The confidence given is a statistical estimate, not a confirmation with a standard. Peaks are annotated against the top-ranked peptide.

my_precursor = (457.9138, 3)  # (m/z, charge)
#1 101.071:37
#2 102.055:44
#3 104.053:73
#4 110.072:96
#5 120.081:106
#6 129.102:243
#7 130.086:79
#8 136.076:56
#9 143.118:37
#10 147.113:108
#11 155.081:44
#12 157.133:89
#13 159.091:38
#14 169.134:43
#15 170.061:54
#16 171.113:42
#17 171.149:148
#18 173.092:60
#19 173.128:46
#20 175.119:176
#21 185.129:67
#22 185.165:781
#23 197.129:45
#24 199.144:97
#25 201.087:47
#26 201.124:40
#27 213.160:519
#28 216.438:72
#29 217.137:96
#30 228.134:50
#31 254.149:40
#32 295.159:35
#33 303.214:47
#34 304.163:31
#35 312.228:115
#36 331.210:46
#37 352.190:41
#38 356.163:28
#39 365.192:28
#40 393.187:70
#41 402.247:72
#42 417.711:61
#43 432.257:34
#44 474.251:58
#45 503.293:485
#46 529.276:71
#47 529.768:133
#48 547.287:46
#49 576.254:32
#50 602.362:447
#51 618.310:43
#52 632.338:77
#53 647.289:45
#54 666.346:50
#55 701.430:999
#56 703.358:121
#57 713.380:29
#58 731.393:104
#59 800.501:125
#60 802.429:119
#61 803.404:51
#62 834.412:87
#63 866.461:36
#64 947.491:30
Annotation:
102.055 immonium E
110.072 immonium H
120.081 immonium F
129.102 y1-H2O
130.086 y1-NH3
147.113 y1
171.113 a2
228.134 a3
295.159 b6-H2O(2+)
304.163 b6(2+)
365.192 a4
393.187 b4
666.346 y5
803.404 b8-H2O
866.461 y7
Possible peptides:
  PTGHLTVDEFKK - low
Neutral mass: 1370.720 Da

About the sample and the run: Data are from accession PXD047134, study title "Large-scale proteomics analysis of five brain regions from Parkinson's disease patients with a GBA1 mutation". Material from Homo sapiens was analysed. Sample details: material: brain tissue; clinical group: idiopathic Parkinson's disease. Enzyme: trypsin. Tandem mass spectra were obtained on Q Exactive HF by means of HCD fragmentation.